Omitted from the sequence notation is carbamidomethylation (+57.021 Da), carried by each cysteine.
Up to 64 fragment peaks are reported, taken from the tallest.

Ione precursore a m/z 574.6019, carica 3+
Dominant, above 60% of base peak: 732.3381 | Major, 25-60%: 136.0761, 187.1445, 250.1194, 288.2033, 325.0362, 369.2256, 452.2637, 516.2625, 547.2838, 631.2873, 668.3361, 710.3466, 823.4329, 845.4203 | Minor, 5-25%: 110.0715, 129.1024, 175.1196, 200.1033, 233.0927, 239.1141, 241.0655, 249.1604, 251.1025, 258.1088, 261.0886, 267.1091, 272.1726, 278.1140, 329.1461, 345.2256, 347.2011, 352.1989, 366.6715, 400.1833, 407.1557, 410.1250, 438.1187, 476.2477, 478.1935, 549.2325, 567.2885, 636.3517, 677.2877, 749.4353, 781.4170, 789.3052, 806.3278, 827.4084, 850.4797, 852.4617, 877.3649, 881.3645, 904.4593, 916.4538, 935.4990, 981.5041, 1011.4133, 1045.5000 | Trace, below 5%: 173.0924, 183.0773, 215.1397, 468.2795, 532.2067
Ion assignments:
- y6, 732.34
- y5, 631.29
- a2, 250.12
- y6-CH4SO, 668.34
- y7, 845.42
- y3, 369.23
- y4, 516.26
- y4-CH4SO, 452.26
- LT-CO internal, 187.14
- immonium Y, 136.08
- y7-CH4SO, 781.42
- y1, 175.12
- b7, 806.33
- b2, 278.11
- b3, 407.16
- y8, 916.45
- y5-CH4SO, 567.29
- QE internal, 258.11
- b5, 549.23
- AQE internal, 329.15
- b6, 677.29
- b2-NH3, 261.09
- b8, 877.36
- EAAQ internal, 400.18
- b4, 478.19
- y2, 272.17
- AQ internal, 200.10
- y8-CH4SO, 852.46
- y7-H2O, 827.41
- b7-NH3, 789.31
- y3-NH3, 352.20
- y6++, 366.67
- y9, 1045.50
- y9-CH4SO, 981.50
- b5-NH3, 532.21
- LT internal, 215.14
First choice: NYEAAQEALTDM[+15.9949]PPR 0.99
Mods: oxidation on M12; Molecular formula: C72H112N20O27S; Theoretical neutral mass: 1720.7726 Da; Bond coverage: 13 of 14; Order not fixed by the main ion series: N1-Y2

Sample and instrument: Sample from Homo sapiens. Proteins were proteolysed with trypsin. The experiment used HCD for fragmentation.